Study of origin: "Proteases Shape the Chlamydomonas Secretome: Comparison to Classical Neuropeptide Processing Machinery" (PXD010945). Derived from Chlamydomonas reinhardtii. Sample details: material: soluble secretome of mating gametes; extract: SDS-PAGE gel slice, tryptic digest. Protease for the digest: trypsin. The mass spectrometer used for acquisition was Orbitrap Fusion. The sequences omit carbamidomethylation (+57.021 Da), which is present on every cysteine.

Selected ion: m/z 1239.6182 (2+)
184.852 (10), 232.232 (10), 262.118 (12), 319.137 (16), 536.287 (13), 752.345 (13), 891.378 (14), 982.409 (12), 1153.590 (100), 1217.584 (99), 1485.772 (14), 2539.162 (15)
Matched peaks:
536.287: y4
1217.584: y11
262.118: b2
319.137: b3
1153.590: y11-CH4SO
Suggested sequence: NFGIGGDGVIFALPPVGDTDLTM(ox)R
Assignment confidence: tentative, 60%
Also possible: none of these [tentative, 40%]
Observed mass: 2477.222 Da